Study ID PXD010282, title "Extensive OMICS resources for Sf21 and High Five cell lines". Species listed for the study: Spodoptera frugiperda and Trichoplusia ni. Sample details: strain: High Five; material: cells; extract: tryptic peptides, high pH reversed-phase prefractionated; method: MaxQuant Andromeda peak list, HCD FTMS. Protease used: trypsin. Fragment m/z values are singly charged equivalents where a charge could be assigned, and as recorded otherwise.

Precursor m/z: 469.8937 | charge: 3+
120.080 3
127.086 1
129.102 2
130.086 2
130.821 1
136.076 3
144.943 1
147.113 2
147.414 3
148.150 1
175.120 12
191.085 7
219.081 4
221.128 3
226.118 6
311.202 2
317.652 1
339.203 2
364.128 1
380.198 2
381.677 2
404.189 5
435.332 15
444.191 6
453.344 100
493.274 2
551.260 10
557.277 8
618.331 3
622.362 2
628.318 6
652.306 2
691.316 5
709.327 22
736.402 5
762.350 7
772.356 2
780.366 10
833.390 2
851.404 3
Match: M[+15.9949]APGALAAGTFNDR - 99%
Calculated mass: 1406.6612 Da; From protein: Sterol carrier protein 2 (LOC113497353, A0A7E5VWG5); Precursor neutral mass: 1406.659 Da; Residues the ladder does not order: M1-A2, P3-A5, N12-D13
Matched peaks: 120.080 Imm-F, 175.120 y1, 191.085 a2, 219.081 b2, 226.118 int. APG, 317.652 y5-H2O++, 339.203 int. PGAL, 381.677 y7-H2O++, 404.189 y3, 444.191 b5, 551.260 y4, 557.277 b6, 628.318 b7, 652.306 y5, 691.316 y6-H2O, 709.327 y6, 762.350 y7-H2O, 780.366 y7, 833.390 y8-H2O, 851.404 y8